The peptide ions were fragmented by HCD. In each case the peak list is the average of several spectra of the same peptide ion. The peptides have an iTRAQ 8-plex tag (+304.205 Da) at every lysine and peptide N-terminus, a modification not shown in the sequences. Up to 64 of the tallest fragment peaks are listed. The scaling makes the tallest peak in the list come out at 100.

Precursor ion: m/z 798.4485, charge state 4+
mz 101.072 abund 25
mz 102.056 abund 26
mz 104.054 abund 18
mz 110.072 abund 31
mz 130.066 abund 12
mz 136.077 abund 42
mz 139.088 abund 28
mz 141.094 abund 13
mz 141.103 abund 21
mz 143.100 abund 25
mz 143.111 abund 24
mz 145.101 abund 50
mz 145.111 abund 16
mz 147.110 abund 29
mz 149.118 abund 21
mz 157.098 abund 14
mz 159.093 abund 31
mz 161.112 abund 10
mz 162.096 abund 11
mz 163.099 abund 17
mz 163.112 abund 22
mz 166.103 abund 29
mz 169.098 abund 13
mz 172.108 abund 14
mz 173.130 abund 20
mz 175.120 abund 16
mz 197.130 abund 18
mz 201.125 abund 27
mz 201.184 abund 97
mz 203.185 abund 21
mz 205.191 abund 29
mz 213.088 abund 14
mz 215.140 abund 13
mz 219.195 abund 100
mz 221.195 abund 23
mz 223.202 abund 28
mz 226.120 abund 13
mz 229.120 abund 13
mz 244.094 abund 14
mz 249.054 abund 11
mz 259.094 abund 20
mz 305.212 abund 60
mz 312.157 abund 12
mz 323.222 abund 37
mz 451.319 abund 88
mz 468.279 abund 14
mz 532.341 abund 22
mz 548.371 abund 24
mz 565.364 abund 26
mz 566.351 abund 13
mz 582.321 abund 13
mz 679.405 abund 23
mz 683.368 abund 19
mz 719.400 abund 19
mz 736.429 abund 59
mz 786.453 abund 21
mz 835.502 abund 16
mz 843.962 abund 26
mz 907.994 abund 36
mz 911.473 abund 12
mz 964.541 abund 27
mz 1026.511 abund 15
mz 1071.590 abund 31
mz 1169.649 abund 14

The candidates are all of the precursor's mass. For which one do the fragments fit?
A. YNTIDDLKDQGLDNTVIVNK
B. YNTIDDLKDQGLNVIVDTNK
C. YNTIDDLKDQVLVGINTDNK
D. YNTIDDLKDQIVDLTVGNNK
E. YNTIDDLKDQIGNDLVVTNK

The answer is D, YNTIDDLKDQIVDLTVGNNK. The matched b and y ions number 10 for A, 10 for B, 10 for C, 15 for D and 11 for E.

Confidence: firm
Peak identities:
- 451.32: y1
- 305.21: tag ion
- 736.43: y4
- 136.08: immonium Y
- 907.99: b10^2+
- 1071.59: b13^2+
- 964.54: b11^2+
- 565.36: y2
- 843.96: b9^2+
- 101.07: immonium Q
- 679.41: y3
- 786.45: b8^2+
- 683.37: b3
- 719.40: y4-17
- 835.50: y5
- 1026.51: b6
- 1169.65: b15-18^2+
- 468.28: b1
- 582.32: b2
- 911.47: b5